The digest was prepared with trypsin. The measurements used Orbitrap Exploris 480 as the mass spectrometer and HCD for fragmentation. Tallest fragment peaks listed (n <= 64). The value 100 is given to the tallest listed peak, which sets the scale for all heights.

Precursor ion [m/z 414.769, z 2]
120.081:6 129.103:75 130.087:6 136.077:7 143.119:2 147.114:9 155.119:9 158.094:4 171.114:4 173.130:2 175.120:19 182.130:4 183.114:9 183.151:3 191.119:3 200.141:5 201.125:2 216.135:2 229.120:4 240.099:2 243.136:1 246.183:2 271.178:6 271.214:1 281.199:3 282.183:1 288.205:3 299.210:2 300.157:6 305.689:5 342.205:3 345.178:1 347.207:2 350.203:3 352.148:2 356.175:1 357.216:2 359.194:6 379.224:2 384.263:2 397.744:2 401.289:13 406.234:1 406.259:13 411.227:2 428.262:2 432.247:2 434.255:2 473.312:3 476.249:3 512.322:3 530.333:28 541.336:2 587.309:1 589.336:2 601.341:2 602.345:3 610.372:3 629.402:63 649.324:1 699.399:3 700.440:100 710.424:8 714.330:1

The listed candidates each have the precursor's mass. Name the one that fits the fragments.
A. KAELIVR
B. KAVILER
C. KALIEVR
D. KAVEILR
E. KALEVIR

D, i.e. KAVEILR. In terms of matched b and y ions, the counts are 4 for A, 6 for B, 4 for C, 9 for D and 6 for E.

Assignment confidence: very strong, 99%
Assignments:
- 175.120: y1
- 288.205: y2
- 401.289: y3
- 530.333: y4
- 629.402: y5
- 700.440: y6
- 200.141: b2
- 299.210: b3
- 541.336: b5
- 158.094: y1-NH3
- 271.178: y2-NH3
- 384.263: y3-NH3
- 512.322: y4-H2O
- 182.130: b2-H2O
- 183.114: b2-NH3
- 281.199: b3-H2O
- 282.183: b3-NH3
- 411.227: b4-NH3
- 271.214: a3
- 406.259: prec-NH3^2
- 143.119: internal AV-CO
- 171.114: internal AV
- 201.125: internal VE-CO
- 229.120: internal VE
- 243.136: internal EI
- 300.157: internal AVE
- 342.205: internal VEI